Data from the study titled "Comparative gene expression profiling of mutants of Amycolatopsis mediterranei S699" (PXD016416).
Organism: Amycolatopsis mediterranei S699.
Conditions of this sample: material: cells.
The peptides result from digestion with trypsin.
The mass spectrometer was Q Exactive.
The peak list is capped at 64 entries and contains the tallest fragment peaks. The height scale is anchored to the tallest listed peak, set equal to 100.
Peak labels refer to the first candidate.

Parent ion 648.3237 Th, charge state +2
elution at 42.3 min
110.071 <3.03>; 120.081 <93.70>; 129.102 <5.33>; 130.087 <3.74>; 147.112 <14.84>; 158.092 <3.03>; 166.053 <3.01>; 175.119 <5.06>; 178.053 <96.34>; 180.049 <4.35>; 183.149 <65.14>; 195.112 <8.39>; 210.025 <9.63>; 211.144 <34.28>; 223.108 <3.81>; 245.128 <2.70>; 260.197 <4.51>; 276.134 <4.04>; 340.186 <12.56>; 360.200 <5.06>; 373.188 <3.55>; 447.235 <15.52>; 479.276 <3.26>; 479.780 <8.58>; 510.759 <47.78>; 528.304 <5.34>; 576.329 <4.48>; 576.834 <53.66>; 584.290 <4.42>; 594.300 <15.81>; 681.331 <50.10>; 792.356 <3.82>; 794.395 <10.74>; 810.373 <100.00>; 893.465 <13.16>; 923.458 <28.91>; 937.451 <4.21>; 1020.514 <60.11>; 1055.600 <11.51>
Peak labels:
120.08 imm. F
158.09 y1-17
175.12 y1
183.15 int. PI-28
211.14 int. PI
245.13 int. FP
276.13 b3
340.19 int. PIE
360.20 y3
373.19 b4
447.24 y4
510.76 y9(2+)
584.29 y10(2+)
594.30 y5
681.33 y6
792.36 y7-18
810.37 y7
923.46 y8
1020.51 y9
ID: AGFPIESFSGQR - 99%
Chemical formula: C58H86N16O18
Calculated mass: 1294.6306 Da
Protein match: Glutamate dehydrogenase (RAM_35035, A0A9R0UC81)
Protein positions: 378-389
Taxon: Amycolatopsis mediterranei
Neutral mass: 1294.633 Da
Order not shown by the fragments: A1-G2, G10-Q11